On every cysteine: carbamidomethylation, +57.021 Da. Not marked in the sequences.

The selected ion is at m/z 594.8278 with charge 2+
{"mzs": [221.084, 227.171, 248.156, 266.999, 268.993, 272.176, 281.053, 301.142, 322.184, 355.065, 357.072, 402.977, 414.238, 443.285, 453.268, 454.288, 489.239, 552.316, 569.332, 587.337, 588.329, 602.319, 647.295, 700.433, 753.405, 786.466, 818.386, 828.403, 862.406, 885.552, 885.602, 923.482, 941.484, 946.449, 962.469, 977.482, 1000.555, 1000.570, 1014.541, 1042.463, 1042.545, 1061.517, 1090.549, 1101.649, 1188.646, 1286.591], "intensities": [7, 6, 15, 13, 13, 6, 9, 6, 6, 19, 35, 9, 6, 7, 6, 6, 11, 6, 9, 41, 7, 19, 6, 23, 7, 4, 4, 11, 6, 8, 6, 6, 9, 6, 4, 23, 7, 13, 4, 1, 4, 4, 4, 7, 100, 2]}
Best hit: STDGKLPEITK
Probability: 99%
Modified residues: none
Formula: C51H89N13O19
Precursor mass error: +1.1 ppm
Cleavages seen: 7 of 10
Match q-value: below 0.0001
Precursor neutral mass: 1187.641 Da
Order taken from the database: S1-T2, G4-K5, P7-E8
What each peak is: {"y2": 248.156, "internal DGKL": 414.238, "b5": 489.239, "y5-H2O": 569.332, "y5": 587.337, "b6": 602.319, "y6": 700.433, "b8": 828.403, "y8": 885.552, "b9-H2O": 923.482, "b9": 941.484, "y9": 1000.570, "b10": 1042.545, "precursor": 1188.646}

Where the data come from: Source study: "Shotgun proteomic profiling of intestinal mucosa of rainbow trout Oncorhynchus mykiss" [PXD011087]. This sample is of Oncorhynchus mykiss origin. The sample: material: posterior intestinal mucosa; treatment: mock exposure (sterile tryptic soya broth); time: 3 days post exposure; extract: FASP tryptic digest. The digest was prepared with trypsin. Acquired on TripleTOF 5600.